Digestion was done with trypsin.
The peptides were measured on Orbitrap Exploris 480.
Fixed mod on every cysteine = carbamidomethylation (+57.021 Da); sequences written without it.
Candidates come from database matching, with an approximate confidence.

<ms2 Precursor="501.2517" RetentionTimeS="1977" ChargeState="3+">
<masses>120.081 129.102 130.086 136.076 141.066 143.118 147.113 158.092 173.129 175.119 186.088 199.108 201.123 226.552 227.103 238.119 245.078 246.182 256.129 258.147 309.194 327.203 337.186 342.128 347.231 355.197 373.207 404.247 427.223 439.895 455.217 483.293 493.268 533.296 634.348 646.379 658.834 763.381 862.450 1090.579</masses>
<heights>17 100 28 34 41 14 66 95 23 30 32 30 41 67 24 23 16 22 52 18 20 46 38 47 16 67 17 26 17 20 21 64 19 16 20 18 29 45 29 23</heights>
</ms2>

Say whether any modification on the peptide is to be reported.
No, none.

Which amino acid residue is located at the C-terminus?
Lysine [K].

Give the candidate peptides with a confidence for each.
{"NAPEDIVEETKEK": 0.99}

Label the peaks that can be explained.
147.113,y1
404.247,y3
634.348,y5
763.381,y6
862.450,y7
1090.579,y9
658.834,y11(2+)
186.088,b2
129.102,y1-18
130.086,y1-17
258.147,y2-18
158.092,a2
342.128,int(PED)
455.217,int(PEDI)

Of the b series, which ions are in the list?
b2.

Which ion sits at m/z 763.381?
At m/z 763.381: y6, corresponding to the last 6 residues (EETKEK), charge 1+.

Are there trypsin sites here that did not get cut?
The enzyme failed to cut after K11, giving a count of 1.

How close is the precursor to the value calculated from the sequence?
The computed m/z is 501.2509; the error is therefore +1.7 ppm.